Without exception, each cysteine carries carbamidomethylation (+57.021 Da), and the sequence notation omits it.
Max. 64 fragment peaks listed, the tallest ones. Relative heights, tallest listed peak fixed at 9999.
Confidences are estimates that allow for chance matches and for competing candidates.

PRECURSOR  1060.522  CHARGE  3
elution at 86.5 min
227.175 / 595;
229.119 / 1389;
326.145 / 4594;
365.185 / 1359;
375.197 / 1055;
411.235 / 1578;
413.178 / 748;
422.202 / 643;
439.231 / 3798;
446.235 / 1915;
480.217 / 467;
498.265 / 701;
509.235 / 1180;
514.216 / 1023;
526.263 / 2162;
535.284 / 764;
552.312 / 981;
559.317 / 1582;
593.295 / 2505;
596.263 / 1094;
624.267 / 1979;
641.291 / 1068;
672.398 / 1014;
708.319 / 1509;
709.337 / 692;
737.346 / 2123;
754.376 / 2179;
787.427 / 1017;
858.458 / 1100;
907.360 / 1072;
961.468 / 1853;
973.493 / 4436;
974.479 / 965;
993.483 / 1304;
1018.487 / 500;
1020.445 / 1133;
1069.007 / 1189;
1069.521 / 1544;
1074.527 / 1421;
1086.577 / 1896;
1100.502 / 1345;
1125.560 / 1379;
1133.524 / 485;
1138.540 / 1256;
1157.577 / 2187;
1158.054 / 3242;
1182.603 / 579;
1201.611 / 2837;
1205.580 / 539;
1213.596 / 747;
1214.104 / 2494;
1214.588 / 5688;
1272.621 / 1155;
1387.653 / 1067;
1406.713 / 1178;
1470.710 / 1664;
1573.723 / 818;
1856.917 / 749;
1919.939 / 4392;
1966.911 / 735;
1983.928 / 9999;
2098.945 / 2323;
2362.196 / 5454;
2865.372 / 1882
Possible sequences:
1) DISPNNIIITDPETADGFKGM[Oxidation]LIDLDM[Oxidation]AK	probable, 90%
Matched intensity: 48% | Protein's organism: Sordaria macrospora | Observed mass: 3178.544 Da | Order taken from the database: D1-I2, S3-N6, P12-D16, G17-K19, G20-I23, M27-K29
Peak labels:
mz,ion
365.185,y3+
480.217,y4+
593.295,y5+
708.319,y6+
1138.540,y10+
1470.710,y13+
1983.928,y18+
2098.945,y19+
1100.502,y20++
1213.596,y22++
229.119,b2+
641.291,b6+
754.376,b7+
1919.939,y18-CH4SO+
1966.911,y18-NH3+
2362.196,y22-CH4SO+
509.235,b5-H2O+
624.267,b6-NH3+
737.346,b7-NH3+
326.145,PNN internal
413.178,SPNN internal
439.231,PNNI internal
514.216,PETAD internal
552.312,PNNII internal

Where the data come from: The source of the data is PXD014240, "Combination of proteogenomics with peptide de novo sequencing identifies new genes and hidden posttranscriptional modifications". Source organism: Sordaria macrospora. Sample details: strain: R19027 (wild type); genotype: wild type; genome: PRJNA391581; material: mycelium; time: 7 days; medium: BMM liquid medium; method: trypsin digestion, pH 8. Protease for the digest: trypsin.